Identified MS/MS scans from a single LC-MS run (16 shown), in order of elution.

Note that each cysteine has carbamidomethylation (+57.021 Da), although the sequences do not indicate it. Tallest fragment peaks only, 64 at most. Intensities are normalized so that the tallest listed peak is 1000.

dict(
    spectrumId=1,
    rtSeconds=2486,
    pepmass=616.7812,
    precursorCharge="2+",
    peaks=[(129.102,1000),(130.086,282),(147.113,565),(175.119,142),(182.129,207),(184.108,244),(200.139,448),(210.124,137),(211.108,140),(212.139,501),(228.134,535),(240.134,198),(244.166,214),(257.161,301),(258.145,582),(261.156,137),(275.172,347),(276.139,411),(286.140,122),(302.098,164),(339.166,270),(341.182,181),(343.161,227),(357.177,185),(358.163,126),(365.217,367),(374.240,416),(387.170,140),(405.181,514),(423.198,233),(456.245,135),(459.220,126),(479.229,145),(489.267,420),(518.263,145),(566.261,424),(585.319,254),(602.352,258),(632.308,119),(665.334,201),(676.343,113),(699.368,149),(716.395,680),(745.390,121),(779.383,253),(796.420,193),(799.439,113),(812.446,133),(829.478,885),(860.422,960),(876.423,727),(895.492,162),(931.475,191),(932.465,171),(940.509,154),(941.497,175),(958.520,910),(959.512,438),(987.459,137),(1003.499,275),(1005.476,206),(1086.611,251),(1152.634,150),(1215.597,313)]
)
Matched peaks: 147.113 y1, 860.422 y8, 931.475 y9, 302.098 b3, 129.102 y1-H2O, 130.086 y1-NH3, 200.139 y2-H2O
Best hit: [+42.0106]-SGDASEAHFAAK
Confidence: highly likely
Molecular formula: C52H77N15O20; Cleavages seen: 3 of 11; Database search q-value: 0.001; Protein: Adenosylhomocysteinase (g.30579, A0A1B6EU97); Location: 1-12; Neutral mass: 1231.548 Da

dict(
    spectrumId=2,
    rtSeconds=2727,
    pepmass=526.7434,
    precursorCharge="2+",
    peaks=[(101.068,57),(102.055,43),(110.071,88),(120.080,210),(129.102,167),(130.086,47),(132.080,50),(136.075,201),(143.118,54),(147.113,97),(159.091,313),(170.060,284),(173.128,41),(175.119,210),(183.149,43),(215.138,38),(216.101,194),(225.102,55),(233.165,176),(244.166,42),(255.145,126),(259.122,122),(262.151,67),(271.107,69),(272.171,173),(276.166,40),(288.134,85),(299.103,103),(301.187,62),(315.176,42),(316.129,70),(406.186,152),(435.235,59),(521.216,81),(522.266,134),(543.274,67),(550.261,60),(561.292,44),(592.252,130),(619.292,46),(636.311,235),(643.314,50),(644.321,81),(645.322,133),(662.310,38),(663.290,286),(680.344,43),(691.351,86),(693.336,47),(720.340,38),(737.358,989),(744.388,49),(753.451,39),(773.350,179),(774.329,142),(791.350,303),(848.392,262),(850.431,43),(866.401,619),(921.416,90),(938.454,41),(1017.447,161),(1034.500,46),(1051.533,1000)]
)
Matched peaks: 175.119 y1, 272.171 y2, 435.235 y3, 522.266 y4, 636.311 y5, 737.358 y6, 866.401 y7, 316.129 b2, 255.145 y2-NH3, 848.392 y7-H2O, 288.134 a2, 102.055 immonium E, 136.075 immonium Y, 159.091 immonium W
Best hit: WETNSYPR
Confidence: almost certain
Molecular formula: C47H65N13O15; Cleavages seen: 7 of 7; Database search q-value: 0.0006; Protein: GP-PDE domain-containing protein (g.30802, A0A1B6ETP9); Location: 126-133; Neutral mass: 1051.472 Da

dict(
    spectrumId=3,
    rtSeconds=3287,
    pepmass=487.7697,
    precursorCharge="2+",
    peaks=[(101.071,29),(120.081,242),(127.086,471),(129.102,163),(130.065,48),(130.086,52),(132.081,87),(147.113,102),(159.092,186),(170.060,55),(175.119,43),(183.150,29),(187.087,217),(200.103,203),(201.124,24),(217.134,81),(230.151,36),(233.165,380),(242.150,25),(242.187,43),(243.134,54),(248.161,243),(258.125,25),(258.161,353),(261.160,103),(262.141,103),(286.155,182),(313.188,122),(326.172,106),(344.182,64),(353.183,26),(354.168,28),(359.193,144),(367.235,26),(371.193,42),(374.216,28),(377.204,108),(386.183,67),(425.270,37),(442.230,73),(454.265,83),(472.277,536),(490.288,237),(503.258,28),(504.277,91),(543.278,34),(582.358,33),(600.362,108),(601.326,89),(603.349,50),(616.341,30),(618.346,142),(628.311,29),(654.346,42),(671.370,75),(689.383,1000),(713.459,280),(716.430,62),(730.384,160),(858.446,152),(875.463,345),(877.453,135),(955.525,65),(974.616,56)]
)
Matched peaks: 147.113 y1, 248.161 y2, 377.204 y3, 490.288 y4, 618.346 y5, 689.383 y6, 875.463 y7, 286.155 b2, 129.102 y1-H2O, 130.086 y1-NH3, 230.151 y2-H2O, 359.193 y3-H2O, 472.277 y4-H2O, 601.326 y5-NH3, 671.370 y6-H2O, 258.161 a2, 200.103 int AQ, 242.150 int QL, 243.134 int LE, 258.125 int WA, 313.188 int AQL, 326.172 int LET-H2O, 344.182 int LET, 353.183 int QLE-H2O, 371.193 int QLE, 386.183 int WAQ, 442.230 int AQLE, 101.071 immonium Q, 159.092 immonium W
Best hit: VWAQLETK
Confidence: almost certain
Molecular formula: C45H71N11O13; Cleavages seen: 7 of 7; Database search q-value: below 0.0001; Neutral mass: 973.525 Da

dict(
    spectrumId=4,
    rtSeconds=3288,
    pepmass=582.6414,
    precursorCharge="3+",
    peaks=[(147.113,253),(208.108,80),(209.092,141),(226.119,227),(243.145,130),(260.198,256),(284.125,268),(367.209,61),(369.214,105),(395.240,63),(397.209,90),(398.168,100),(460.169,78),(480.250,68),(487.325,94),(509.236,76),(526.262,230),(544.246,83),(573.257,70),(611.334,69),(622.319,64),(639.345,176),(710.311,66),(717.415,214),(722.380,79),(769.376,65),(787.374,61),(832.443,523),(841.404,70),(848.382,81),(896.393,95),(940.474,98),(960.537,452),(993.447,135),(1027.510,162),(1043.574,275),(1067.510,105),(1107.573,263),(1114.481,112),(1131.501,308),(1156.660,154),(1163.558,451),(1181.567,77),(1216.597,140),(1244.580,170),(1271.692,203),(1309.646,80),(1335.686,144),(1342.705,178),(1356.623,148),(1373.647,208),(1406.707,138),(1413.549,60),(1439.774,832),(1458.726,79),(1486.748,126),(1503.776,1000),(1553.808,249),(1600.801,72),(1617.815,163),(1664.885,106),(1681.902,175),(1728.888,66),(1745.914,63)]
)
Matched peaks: 147.113 y1, 260.198 y2, 487.325 y4, 717.415 y6, 832.443 y7, 960.537 y8, 1107.573 y9, 1335.686 y11, 1503.776 y13, 1617.815 y14, 243.145 b2, 526.262 b5, 639.345 b6, 1373.647 b12, 1043.574 y9-CH4SO, 1156.660 y10-CH4SO, 1271.692 y11-CH4SO, 1439.774 y13-CH4SO, 1600.801 y14-NH3, 226.119 b2-NH3, 509.236 b5-NH3, 622.319 b6-NH3, 722.380 b7-CH4SO, 1309.646 b12-CH4SO, 1356.623 b12-NH3, 1745.914 precursor, 284.125 int PAD, 397.209 int PADI, 398.168 int NPAD, 460.169 int DTEN, 544.246 int PADIM[+15.9949]
Best hit: KNPADIM[+15.9949]KDTENILK
Confidence: almost certain
Molecular formula: C74H128N20O26S; Cleavages seen: 12 of 14; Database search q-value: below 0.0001; Neutral mass: 1744.902 Da

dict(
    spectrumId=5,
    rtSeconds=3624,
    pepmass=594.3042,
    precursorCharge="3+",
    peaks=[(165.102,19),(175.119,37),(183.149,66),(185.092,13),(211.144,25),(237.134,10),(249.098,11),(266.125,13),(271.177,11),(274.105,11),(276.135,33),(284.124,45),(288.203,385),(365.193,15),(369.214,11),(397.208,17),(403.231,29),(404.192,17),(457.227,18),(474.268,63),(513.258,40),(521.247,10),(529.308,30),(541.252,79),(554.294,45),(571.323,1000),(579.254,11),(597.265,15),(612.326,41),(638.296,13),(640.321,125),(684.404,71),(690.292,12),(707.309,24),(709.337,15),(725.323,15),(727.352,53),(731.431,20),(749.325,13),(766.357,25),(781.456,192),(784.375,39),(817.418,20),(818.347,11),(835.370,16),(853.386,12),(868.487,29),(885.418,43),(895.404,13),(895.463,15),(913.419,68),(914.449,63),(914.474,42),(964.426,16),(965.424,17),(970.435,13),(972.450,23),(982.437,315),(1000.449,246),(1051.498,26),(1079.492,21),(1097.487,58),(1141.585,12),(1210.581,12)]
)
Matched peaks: 175.119 y1, 288.203 y2, 403.231 y3, 474.268 y4, 571.323 y5, 684.404 y6, 781.456 y7, 868.487 y8, 1141.585 y11, 817.418 y15^2, 276.135 b2, 404.192 b3, 541.252 b4, 640.321 b5, 727.352 b6, 784.375 b7, 913.419 b8, 1000.449 b9, 1210.581 b11, 271.177 y2-NH3, 554.294 y5-NH3, 709.337 b6-H2O, 766.357 b7-H2O, 895.404 b8-H2O, 982.437 b9-H2O, 1079.492 b10-H2O, 513.258 a4, 612.326 a5, 885.418 a8, 972.450 a9, 183.149 int PL-CO, 185.092 int SP, 211.144 int PL, 237.134 int HV, 266.125 int QH, 274.105 int SGE, 284.124 int PAD, 365.193 int QHV, 397.208 int LPAD
Best hit: FQQHVSGESPLPADLR
Confidence: almost certain
Molecular formula: C78H121N23O25; Cleavages seen: 15 of 15; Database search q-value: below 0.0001; Protein: Aminopeptidase (g.39303, A0A1B6FHQ9); Location: 780-795; Neutral mass: 1779.891 Da

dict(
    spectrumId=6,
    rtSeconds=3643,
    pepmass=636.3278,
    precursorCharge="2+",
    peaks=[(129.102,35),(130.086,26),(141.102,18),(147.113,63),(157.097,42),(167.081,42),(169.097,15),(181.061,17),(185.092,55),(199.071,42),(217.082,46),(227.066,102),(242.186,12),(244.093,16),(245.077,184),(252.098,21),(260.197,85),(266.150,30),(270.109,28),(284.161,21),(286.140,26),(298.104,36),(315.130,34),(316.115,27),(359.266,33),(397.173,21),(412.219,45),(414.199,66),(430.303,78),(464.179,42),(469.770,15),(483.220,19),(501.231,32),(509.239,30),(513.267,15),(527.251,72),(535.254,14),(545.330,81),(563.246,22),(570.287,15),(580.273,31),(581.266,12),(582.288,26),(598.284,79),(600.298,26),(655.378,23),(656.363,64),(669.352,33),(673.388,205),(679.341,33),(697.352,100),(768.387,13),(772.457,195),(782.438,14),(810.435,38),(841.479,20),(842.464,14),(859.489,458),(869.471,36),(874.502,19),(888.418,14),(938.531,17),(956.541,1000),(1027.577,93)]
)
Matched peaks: 147.113 y1, 260.197 y2, 359.266 y3, 430.303 y4, 545.330 y5, 673.388 y6, 772.457 y7, 859.489 y8, 956.541 y9, 1027.577 y10, 245.077 b2, 316.115 b3, 129.102 y1-H2O, 130.086 y1-NH3, 242.186 y2-H2O, 655.378 y6-H2O, 656.363 y6-NH3, 841.479 y8-H2O, 842.464 y8-NH3, 938.531 y9-H2O, 469.770 y9-H2O^2, 227.066 b2-H2O, 298.104 b3-H2O, 217.082 a2, 141.102 int AP-CO, 157.097 int PS-CO, 167.081 int PS-H2O, 169.097 int AP, 185.092 int PS, 244.093 int QD, 266.150 int PSV-H2O, 284.161 int PSV, 286.140 int DAV, 315.130 int QDA, 412.219 int PSVQ, 414.199 int VQDA, 598.284 int PSVQDA
Best hit: EDAPSVQDAVLK
Confidence: almost certain
Molecular formula: C54H90N14O21; Cleavages seen: 10 of 11; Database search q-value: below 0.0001; Protein: Uncharacterized protein (g.30520, A0A1B6EWJ2); Location: 232-243; Neutral mass: 1270.641 Da

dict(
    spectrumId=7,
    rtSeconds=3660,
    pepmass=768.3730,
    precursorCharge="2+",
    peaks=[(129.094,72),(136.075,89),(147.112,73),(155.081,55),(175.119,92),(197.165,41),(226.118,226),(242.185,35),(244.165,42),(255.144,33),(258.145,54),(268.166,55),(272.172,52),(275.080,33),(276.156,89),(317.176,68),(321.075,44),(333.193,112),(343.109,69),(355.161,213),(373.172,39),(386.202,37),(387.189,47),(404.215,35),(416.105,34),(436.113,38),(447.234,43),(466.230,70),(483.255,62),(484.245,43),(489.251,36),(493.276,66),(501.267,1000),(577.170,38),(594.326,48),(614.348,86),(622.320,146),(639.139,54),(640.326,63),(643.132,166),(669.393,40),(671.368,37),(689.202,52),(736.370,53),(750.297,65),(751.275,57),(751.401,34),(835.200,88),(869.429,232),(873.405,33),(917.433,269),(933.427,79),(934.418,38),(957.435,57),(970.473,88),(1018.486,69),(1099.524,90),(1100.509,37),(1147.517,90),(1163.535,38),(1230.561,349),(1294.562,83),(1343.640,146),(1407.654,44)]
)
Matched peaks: 175.119 y1, 272.172 y2, 917.433 y8, 1018.486 y9, 1147.517 y10, 1294.562 y11, 1407.654 y12, 242.185 b2, 1163.535 b10, 255.144 y2-NH3, 1230.561 y11-CH4SO, 1099.524 b10-CH4SO, 1343.640 b12-H2O, 736.370 precursor-CH4SO^2
Best hit: KLM[+15.9949]ETPANMMTPR
Confidence: almost certain
Molecular formula: C63H110N18O20S3; Cleavages seen: 8 of 12; Protein: Cytosol aminopeptidase (g.23115, A0A1B6EK62); Location: 226-238; Neutral mass: 1534.731 Da

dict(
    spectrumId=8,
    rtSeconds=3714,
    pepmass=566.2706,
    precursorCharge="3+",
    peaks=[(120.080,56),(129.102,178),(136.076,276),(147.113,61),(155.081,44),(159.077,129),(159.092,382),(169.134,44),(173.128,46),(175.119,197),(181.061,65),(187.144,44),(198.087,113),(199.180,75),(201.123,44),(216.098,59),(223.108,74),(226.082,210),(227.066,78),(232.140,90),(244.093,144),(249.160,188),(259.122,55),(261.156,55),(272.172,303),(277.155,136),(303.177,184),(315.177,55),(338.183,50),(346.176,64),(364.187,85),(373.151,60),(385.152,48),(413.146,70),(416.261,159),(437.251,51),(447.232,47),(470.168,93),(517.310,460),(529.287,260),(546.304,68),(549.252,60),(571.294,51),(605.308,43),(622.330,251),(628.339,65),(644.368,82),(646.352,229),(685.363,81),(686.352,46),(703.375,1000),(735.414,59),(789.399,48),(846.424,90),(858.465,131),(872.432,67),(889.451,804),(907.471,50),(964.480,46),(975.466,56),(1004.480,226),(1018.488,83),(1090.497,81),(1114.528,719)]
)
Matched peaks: 175.119 y1, 529.287 y4, 789.399 y6, 846.424 y7, 975.466 y8, 1090.497 y9, 223.108 a2, 136.076 immonium Y, 159.092 immonium W
Best hit: YSEVKDEGPYPWAR
Confidence: highly likely
Molecular formula: C78H109N19O24; Cleavages seen: 6 of 13; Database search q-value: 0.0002; Neutral mass: 1695.790 Da
Likely also present: QDWGETLAGR, charge 2, m/z 566.77; its peaks: 232.140 y2, 244.093 b2, 303.177 y3, 416.261 y4, 517.310 y5, 646.352 y6, 703.375 y7, 889.451 y8, 1004.480 y9

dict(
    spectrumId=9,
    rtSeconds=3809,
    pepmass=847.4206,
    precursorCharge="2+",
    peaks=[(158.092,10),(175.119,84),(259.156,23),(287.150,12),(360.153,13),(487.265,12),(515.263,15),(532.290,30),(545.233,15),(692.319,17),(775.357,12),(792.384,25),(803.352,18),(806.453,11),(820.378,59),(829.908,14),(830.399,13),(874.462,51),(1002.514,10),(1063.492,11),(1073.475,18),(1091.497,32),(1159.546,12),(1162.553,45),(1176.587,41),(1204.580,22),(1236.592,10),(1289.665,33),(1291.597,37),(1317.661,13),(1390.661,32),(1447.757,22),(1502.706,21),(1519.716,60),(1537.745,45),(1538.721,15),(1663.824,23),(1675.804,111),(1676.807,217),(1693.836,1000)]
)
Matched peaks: 175.119 y1, 874.462 y8, 1002.514 y9, 1162.553 y10, 1291.597 y11, 1390.661 y12, 1537.745 y13, 532.290 b4, 692.319 b5, 820.378 b6, 1091.497 b9, 1204.580 b10, 1317.661 b11, 1519.716 b13, 158.092 y1-NH3, 360.153 y3-NH3, 287.150 b2-NH3, 515.263 b4-NH3, 803.352 b6-NH3, 1073.475 b9-H2O, 1502.706 b13-NH3, 792.384 a6, 1063.492 a9, 1176.587 a10, 1289.665 a11, 1693.836 precursor
Best hit: RFVECQPSSLLSDR
Confidence: almost certain
Molecular formula: C71H116N22O24S; Cleavages seen: 10 of 13; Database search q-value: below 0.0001; Protein: Uncharacterized protein (g.31530, A0A1B6GWY4); Location: 311-324; Neutral mass: 1692.827 Da

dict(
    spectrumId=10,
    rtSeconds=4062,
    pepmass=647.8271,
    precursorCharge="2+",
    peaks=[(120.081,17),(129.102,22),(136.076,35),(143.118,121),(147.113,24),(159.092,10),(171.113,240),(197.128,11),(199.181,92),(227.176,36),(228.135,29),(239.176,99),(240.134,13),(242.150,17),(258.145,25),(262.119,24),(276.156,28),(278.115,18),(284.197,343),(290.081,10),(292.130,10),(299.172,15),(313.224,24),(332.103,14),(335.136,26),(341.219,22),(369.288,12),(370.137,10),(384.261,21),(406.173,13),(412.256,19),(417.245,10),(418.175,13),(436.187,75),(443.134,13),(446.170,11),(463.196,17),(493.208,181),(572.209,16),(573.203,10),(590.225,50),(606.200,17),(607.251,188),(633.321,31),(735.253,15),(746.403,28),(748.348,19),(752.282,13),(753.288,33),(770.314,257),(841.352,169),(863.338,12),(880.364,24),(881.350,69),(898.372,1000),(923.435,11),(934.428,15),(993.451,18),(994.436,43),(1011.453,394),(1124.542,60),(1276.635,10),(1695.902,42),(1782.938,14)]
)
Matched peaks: 147.113 y1, 276.156 y2, 436.187 y3, 493.208 y4, 607.251 y5, 770.314 y6, 841.352 y7, 898.372 y8, 1011.453 y9, 1124.542 y10, 171.113 b2, 284.197 b3, 129.102 y1-H2O, 258.145 y2-H2O, 418.175 y3-H2O, 590.225 y5-NH3, 753.288 y6-NH3, 880.364 y8-H2O, 881.350 y8-NH3, 993.451 y9-H2O, 994.436 y9-NH3, 143.118 a2, 199.181 int LL-CO, 227.176 int LL, 242.150 int LGA, 278.115 int YN, 290.081 int CE, 292.130 int GAY, 332.103 int NGC, 335.136 int YNG, 406.173 int GAYN, 136.076 immonium Y
Best hit: GLLLGAYNGCEK
Confidence: almost certain
Molecular formula: C56H91N15O18S; Cleavages seen: 10 of 11; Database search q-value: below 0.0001; Protein: Cytosol aminopeptidase (g.14109, A0A1B6FE83); Location: 42-53; Neutral mass: 1293.640 Da

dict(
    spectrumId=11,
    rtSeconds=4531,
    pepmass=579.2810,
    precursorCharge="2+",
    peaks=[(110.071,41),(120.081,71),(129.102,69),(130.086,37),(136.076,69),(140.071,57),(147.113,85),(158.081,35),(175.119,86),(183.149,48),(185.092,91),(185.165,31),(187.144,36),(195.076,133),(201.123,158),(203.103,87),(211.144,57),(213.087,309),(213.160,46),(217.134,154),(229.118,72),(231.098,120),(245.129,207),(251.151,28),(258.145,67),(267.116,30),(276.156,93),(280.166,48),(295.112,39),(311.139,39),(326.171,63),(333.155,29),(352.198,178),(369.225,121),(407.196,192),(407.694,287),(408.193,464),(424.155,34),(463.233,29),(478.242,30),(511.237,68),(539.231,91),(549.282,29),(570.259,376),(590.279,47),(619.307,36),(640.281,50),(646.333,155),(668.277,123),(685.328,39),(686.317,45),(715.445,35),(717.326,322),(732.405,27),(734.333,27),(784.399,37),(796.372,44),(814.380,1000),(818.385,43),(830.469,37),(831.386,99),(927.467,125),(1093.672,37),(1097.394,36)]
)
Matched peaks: 147.113 y1, 276.156 y2, 407.196 y3, 570.259 y4, 717.326 y5, 814.380 y6, 407.694 y6^2, 927.467 y7, 231.098 b2, 129.102 y1-H2O, 130.086 y1-NH3, 258.145 y2-H2O, 796.372 y6-H2O, 213.087 b2-H2O, 326.171 b3-H2O, 203.103 a2, 183.149 int LP-CO, 211.144 int LP, 217.134 int PF-CO, 245.129 int PF, 267.116 int YM-CO, 295.112 int YM, 311.139 int FY, 408.193 int PFY, 424.155 int YME, 539.231 int PFYM, 668.277 int PFYME, 120.081 immonium F, 136.076 immonium Y
Best hit: ETLPFYMEK
Confidence: almost certain
Molecular formula: C54H80N10O16S; Cleavages seen: 7 of 8; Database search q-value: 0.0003; Protein: glutathione transferase (g.20811, A0A1B6FVC9); Location: 68-76; Neutral mass: 1156.547 Da

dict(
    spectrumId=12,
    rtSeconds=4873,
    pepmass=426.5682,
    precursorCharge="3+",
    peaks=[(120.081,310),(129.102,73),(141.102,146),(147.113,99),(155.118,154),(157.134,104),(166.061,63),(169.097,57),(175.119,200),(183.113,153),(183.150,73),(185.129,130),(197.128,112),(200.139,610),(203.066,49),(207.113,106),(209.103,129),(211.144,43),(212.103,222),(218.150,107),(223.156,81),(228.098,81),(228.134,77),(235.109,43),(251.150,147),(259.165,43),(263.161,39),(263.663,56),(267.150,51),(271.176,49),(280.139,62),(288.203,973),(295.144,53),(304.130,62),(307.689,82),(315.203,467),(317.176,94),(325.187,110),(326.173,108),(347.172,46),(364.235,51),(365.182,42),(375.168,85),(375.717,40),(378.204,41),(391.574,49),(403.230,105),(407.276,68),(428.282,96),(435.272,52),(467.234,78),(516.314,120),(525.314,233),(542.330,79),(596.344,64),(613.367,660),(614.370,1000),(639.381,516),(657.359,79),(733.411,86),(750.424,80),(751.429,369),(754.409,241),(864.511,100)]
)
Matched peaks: 147.113 y1, 218.150 y2, 315.203 y3, 542.330 y5, 639.381 y6, 129.102 y1-H2O, 200.139 y2-H2O, 228.098 b3-H2O, 375.168 b4-H2O, 120.081 immonium F
Best hit: ASSFFVPNLPAK
Confidence: almost certain
Molecular formula: C61H92N14O16; Cleavages seen: 5 of 11; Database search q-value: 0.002; Protein: Amine oxidase domain-containing protein (g.28406, A0A1B6GBZ3); Location: 344-355; Neutral mass: 1276.683 Da
Likely also present: NIALLHPLDLR, charge 3, m/z 425.59; its peaks: 175.119 y1, 228.134 b2, 288.203 y2, 403.230 y3, 516.314 y4, 613.367 y5, 750.424 y6

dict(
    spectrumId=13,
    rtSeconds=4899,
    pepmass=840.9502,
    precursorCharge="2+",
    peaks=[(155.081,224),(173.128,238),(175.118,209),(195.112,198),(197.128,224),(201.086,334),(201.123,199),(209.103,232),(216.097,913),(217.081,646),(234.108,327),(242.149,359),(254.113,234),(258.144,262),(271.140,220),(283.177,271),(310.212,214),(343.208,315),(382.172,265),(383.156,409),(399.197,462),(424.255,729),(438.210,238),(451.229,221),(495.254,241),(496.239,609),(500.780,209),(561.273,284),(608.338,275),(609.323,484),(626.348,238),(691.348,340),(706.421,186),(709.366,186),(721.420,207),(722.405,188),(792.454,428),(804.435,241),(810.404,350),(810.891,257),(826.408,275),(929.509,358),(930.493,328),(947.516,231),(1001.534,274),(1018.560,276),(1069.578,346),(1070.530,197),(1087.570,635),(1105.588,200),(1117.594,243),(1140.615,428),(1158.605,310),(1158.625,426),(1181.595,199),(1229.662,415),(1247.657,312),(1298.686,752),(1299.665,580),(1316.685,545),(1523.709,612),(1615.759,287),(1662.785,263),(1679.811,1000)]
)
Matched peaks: 234.108 y2, 271.140 b3, 626.348 b6, 947.516 b9, 1018.560 b10, 1105.588 b11, 1247.657 b13, 216.097 y2-H2O, 217.081 y2-NH3, 254.113 b3-NH3, 382.172 b4-H2O, 383.156 b4-NH3, 495.254 b5-H2O, 496.239 b5-NH3, 608.338 b6-H2O, 609.323 b6-NH3, 721.420 b7-H2O, 722.405 b7-NH3, 792.454 b8-H2O, 929.509 b9-H2O, 930.493 b9-NH3, 1001.534 b10-NH3, 500.780 b10-H2O^2, 1087.570 b11-H2O, 1158.625 b12-H2O, 1229.662 b13-H2O, 1316.685 b14-H2O, 173.128 int SL-CO, 201.086 int AE, 201.123 int SL, 209.103 int AH, 242.149 int LQ
Best hit: QAAELLLAHASAASLQS
Confidence: highly likely
Molecular formula: C72H121N21O25; Cleavages seen: 7 of 16; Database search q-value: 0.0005; Protein: MICOS complex subunit MIC60 (g.31309, A0A1B6GI26); Location: 94-110; Neutral mass: 1679.886 Da

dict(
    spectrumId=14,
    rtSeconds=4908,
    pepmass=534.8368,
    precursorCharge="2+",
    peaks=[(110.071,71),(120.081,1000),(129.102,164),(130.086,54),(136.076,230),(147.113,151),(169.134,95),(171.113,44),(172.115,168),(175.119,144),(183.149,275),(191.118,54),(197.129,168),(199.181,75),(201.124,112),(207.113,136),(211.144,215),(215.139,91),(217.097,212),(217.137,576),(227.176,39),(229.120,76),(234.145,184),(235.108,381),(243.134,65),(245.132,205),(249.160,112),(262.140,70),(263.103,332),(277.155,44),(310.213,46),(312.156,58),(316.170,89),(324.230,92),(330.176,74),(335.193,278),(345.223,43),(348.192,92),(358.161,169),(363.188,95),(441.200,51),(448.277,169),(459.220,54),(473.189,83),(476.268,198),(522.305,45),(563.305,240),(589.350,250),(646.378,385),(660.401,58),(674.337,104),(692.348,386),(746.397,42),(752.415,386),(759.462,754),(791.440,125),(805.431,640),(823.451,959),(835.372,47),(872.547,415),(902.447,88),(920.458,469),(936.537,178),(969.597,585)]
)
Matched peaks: 147.113 y1, 262.140 y2, 363.188 y3, 476.268 y4, 646.378 y6, 759.462 y7, 872.547 y8, 969.597 y9, 197.129 b2, 310.213 b3, 129.102 y1-H2O, 130.086 y1-NH3, 169.134 a2, 324.230 int PII
Best hit: VPIIIGLTDK
Confidence: almost certain
Molecular formula: C50H89N11O14; Cleavages seen: 8 of 9; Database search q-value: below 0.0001; Neutral mass: 1067.659 Da
Likely also present: FDLEDLTSK, charge 2, m/z 534.27; its peaks: 234.145 y2, 263.103 b2, 335.193 y3, 448.277 y4, 563.305 y5, 692.348 y6, 805.431 y7, 920.458 y8

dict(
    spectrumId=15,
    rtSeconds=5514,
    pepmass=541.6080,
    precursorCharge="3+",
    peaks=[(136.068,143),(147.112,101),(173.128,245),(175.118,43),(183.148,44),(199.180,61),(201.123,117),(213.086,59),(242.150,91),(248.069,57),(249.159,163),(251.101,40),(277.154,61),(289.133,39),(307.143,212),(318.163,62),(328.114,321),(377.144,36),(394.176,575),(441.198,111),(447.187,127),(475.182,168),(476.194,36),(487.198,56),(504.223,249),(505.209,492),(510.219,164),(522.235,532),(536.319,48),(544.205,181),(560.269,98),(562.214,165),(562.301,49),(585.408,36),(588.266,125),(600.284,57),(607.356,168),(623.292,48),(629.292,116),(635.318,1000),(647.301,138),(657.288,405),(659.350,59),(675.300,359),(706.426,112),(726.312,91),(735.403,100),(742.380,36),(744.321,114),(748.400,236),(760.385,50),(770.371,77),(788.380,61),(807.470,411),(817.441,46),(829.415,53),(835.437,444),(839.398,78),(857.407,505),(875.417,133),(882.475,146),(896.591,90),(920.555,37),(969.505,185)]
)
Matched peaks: 147.112 y1, 307.143 y2, 394.176 y3, 522.235 y4, 635.318 y5, 318.163 y5^2, 748.400 y6, 835.437 y7, 441.198 b4, 588.266 b5, 675.300 b6, 788.380 b7, 875.417 b8, 289.133 y2-H2O, 504.223 y4-H2O, 505.209 y4-NH3, 657.288 b6-H2O, 770.371 b7-H2O, 857.407 b8-H2O, 183.148 a2, 560.269 a5, 647.301 a6, 760.385 a7, 173.128 int SI-CO, 201.123 int SI, 213.086 int PD, 242.150 int IQ, 248.069 int SC, 328.114 int PDD, 475.182 int PDDF, 562.214 int PDDFS
Best hit: LPDDFSISIIQSCK
Confidence: almost certain
Molecular formula: C71H115N17O24S; Cleavages seen: 10 of 13; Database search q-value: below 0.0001; Protein: Uncharacterized protein (g.33660, A0A1B6GWR2); Location: 37-50; Neutral mass: 1621.802 Da
Likely also present: YLTVATIFR, charge 2, m/z 542.31; its peaks: 175.118 y1, 277.154 b2, 536.319 y4, 607.356 y5, 706.426 y6, 807.470 y7, 920.555 y8

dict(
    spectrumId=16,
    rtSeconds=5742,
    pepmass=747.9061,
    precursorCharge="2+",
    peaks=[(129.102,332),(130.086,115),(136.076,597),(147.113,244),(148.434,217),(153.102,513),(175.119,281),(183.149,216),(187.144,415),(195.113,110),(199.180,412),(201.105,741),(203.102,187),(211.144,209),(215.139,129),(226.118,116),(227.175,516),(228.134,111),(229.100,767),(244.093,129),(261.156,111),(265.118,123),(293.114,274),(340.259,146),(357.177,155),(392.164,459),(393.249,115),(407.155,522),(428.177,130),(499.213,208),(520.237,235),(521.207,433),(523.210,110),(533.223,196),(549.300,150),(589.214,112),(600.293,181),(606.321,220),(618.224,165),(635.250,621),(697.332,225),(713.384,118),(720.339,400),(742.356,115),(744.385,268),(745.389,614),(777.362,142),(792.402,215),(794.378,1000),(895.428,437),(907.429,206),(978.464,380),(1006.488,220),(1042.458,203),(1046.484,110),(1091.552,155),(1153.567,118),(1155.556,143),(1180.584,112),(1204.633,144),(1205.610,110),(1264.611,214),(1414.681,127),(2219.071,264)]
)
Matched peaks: 175.119 y1, 697.332 y5, 794.378 y6, 895.428 y7, 1042.458 y8, 1155.556 y9, 227.175 b2, 340.259 b3, 777.362 y6-NH3, 978.464 y8-CH4SO, 1091.552 y9-CH4SO, 1204.633 y10-CH4SO, 199.180 a2, 136.076 immonium Y
Best hit: LIILM[+15.9949]TPPYFDR
Confidence: almost certain
Molecular formula: C71H111N15O18S; Cleavages seen: 7 of 11; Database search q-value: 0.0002; Protein: Adenylate kinase 8 (g.17933, A0A1B6FAH0); Location: 63-74; Neutral mass: 1493.798 Da

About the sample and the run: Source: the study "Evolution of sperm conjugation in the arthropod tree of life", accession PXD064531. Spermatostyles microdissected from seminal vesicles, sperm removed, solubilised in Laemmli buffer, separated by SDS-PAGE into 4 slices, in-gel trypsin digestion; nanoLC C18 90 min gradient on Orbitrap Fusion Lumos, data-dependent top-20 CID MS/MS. The sample: organism: Cuerna striata; material: spermatostyles (pooled from several males); extract: SDS-PAGE gel slice, in-gel tryptic digest; fraction: gel slice 2. Protein cleavage by trypsin. The mass spectrometer was Orbitrap Fusion Lumos.